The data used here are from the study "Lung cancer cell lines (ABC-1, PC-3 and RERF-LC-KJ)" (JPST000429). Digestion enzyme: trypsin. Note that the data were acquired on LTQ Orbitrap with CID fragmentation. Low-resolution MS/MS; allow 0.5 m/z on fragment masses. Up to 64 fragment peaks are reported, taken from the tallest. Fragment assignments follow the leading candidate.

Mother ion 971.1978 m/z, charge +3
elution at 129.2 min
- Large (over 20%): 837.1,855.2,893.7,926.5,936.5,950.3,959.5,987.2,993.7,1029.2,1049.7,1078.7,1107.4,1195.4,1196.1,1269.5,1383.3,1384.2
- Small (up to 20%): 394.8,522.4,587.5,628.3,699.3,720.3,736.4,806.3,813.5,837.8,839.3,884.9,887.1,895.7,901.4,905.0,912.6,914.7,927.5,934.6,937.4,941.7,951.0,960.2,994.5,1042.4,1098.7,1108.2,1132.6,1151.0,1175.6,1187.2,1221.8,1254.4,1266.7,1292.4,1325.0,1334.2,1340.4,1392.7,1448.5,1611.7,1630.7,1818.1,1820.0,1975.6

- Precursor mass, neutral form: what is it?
  2910.572 Da, from (m/z − 1.00728) × 3.

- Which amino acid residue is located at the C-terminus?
  The residue is lysine (K).

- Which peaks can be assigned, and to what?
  {"y15++": 837.1, "y16++": 893.7, "y17++": 950.3, "y18++": 993.7, "y19++": 1029.2, "y20++": 1078.7, "y21++": 1107.4, "y25++": 1292.4, "b6": 628.3, "b7": 699.3, "b9": 855.2, "b10": 926.5, "b25++": 1254.4, "b27++": 1383.3, "b23-H2O++": 1132.6, "b10 M+1": 927.5}

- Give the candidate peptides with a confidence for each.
  (carb)-TALLDAAGVASLLTTAEVVVTEIPKEEK
Reliability: probable, 85%

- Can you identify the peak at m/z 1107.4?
  Ion: y21++. m/z: 1107.4. Corresponds to the last 21 residues (GVASLLTTAEVVVTEIPKEEK), charge 2+.

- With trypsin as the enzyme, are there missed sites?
  Missed cleavages: 1; C-terminal to K25.

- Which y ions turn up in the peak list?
  y15, y16, y17, y18, y19, y20, y21 and y25.

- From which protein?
  60 kDa heat shock protein, mitochondrial (HSPD1, P10809), residues 527 to 554.